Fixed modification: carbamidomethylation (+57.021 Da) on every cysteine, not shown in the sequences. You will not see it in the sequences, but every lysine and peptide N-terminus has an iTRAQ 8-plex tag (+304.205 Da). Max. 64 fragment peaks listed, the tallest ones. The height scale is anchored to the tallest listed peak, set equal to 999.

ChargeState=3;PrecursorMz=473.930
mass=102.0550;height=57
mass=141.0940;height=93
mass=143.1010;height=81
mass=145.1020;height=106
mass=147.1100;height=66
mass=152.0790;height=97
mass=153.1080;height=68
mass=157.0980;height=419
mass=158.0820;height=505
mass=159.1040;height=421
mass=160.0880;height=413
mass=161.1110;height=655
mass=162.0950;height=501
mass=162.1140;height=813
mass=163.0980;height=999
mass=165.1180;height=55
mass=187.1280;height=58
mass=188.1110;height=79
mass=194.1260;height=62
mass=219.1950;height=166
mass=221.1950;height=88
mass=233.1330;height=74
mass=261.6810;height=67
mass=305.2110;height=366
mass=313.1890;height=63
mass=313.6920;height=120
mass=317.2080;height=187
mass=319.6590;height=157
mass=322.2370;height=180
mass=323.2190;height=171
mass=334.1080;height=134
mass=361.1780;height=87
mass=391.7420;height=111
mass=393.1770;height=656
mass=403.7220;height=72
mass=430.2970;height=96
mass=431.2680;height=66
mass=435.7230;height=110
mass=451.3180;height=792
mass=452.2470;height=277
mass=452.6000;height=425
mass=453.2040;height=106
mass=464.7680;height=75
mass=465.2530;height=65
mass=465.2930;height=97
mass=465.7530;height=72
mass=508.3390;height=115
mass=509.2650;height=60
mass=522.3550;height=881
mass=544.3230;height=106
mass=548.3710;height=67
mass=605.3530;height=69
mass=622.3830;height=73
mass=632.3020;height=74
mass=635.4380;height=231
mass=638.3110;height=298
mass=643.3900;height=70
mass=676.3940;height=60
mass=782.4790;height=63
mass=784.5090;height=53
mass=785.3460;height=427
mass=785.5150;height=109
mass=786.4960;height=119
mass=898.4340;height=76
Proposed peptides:
1. M[Oxidation]GEM[Oxidation]IAK - 0.99
Mods: oxidation on M1 and oxidation on M4
Molecular formula: C46[13C]14H106N14[15N]2O18S2
Calculated monoisotopic mass: 1418.7723 Da
Backbone bonds with an ion: 6 of 6
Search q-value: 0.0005
Protein: Histone deacetylase domain-containing protein (PHATR_43919, B5Y4S0)
Position in protein: 364-370
Residues whose order the peaks leave open: none
Marked peaks: y1 +K (451.3180); y2 +A (522.3550); y2^2 (261.6810); y3 +I (635.4380); y4 +M[Oxidation] (782.4790); y4^2 (391.7420); b1 +M[Oxidation] (452.2470); b2 +G (509.2650); b3 +E (638.3110); b4 +M[Oxidation] (785.3460); b5 +I (898.4340); precursor-CH4SO^3 (452.6000); GEM[Oxidation] internal (334.1080); E immonium (102.0550); cleaved tag (305.2110)

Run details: Material from Phaeodactylum tricornutum was analysed. Sample details: material: cells. The proteins had been digested by trypsin. Mass spectrometer used: LTQ Orbitrap Velos.